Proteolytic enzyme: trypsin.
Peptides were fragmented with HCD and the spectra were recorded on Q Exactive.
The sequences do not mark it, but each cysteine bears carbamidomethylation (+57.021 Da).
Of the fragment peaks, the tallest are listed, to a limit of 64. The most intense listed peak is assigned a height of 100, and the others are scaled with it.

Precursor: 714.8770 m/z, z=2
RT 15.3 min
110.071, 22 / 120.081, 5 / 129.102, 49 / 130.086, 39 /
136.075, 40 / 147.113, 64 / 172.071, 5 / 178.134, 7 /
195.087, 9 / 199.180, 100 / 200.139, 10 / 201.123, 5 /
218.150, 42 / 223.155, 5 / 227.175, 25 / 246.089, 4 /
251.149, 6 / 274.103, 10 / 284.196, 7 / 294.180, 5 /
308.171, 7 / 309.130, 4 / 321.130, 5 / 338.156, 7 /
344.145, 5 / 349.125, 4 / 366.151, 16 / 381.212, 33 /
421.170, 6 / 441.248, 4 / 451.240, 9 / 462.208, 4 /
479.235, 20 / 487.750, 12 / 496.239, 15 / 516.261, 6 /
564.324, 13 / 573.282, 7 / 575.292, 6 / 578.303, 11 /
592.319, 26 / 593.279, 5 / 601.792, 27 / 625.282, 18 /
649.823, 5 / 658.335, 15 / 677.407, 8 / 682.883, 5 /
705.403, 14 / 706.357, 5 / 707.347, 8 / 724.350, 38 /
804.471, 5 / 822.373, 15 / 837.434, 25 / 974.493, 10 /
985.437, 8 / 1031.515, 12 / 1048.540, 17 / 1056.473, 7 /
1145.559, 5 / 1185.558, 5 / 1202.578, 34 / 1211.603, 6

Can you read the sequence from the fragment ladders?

Since the precursor at m/z 714.8770 has charge 2+, its neutral mass is 1427.739 Da.

With water plus a proton (19.018) as the starting point, the y ladder from the C-terminus reads:
y1 147.113: +128.095 = K
y2 218.150: +71.037 = A
y3 381.212: +163.062 = Y
y4 496.239: +115.027 = D
y5 625.282: +129.043 = E
y6 724.350: +99.068 = V
y7 837.434: +113.084 = L/I
y8 974.493: +137.059 = H
y9 1031.515: +57.022 = G
y10 1145.559: +114.044 = N
y11 1202.578: +57.019 = G
The last y ion falls 226.17 short of MH+, which corresponds to possibly L/I + L/I

b series, reading in from the N-terminus, initial value a proton (1.007):
b2 227.175: +226.168 = possibly L/I + L/I
b3 284.196: +57.021 = G
b 592.319: +308.123 = unidentified residues
b 705.403: +113.084 = L/I
b 804.471: +99.068 = V
b 1048.540: +244.069 = a mass that would fit D + E, or M(+15.99) + P
b 1211.603: +163.063 = Y
MH+ minus water minus the last b ion: 199.13 = a mass that would fit A + K

These singly charged ions give only part of the sequence: <gap 226.168>GNGHLVEDYAK. Leu and Ile weigh the same, so both are written L.

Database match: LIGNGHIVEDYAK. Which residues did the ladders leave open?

226.168: LI, 226.168 by calculation
Calculated mass 1427.741 Da; observed 1427.739 Da.

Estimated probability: 99%
Marked peaks: {"199.180": "a2+", "147.113": "y1+", "129.102": "y1-H2O+", "218.150": "y2+", "136.075": "Imm-Y", "130.086": "y1-NH3+", "724.350": "y6+", "1202.578": "y11+", "381.212": "y3+", "601.792": "y11++", "592.319": "b6+", "837.434": "y7+", "227.175": "b2+", "110.071": "Imm-H", "479.235": "y8-NH3++", "625.282": "y5+", "1048.540": "b10+", "366.151": "GNGH internal", "658.335": "y12++", "496.239": "y4+", "705.403": "b7+", "564.324": "a6+", "1031.515": "y9+", "487.750": "y8++", "200.139": "y2-H2O+", "974.493": "y8+", "195.087": "GH internal", "677.407": "a7+", "308.171": "GHI internal", "573.282": "y10++", "284.196": "b3+", "575.292": "b6-NH3+", "1211.603": "b11+", "516.261": "y9++", "251.149": "HI internal", "706.357": "parent-NH3++", "804.471": "b8+", "223.155": "HI-CO internal", "649.823": "y12-NH3++", "593.279": "y11-NH3++", "172.071": "GN internal", "1185.558": "y11-NH3+", "344.145": "VED internal", "1145.559": "y10+", "201.123": "y2-NH3+", "309.130": "NGH internal"}